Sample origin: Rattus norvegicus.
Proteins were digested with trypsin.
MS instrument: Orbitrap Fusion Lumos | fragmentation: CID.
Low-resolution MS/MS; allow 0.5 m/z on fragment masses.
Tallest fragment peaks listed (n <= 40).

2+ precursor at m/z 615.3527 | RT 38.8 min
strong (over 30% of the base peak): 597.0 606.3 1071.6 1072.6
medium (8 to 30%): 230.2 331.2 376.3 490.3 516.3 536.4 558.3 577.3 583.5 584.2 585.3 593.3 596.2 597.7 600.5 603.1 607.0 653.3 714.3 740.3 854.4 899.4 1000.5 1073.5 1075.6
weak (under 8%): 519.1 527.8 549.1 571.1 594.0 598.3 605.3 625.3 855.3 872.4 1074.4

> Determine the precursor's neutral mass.
M = (m/z − 1.00728) × 2 = 1228.691 Da.

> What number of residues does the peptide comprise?
It contains 7 residues.

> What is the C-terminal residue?
That is lysine (K).

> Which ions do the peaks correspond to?
331.2 (b1) | 376.3 (y1) | 490.3 (y2) | 516.3 (b3) | 577.3 (y3) | 606.3 (precursor-H2O(2+)) | 625.3 (a4) | 653.3 (b4) | 714.3 (y4) | 740.3 (b5) | 854.4 (b6) | 855.3 (b6 iso1) | 899.4 (y6)

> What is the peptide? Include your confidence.
(tmt)-TGQHSNK(tmt), almost certain

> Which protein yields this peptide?
ATPase family AAA domain-containing protein 3A (Atad3a, Q3KRE0), residues 439 to 445.

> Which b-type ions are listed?
b1, b3, b4, b5 and b6.

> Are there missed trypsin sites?
There are none.

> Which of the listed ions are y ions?
y1, y2, y3, y4 and y6.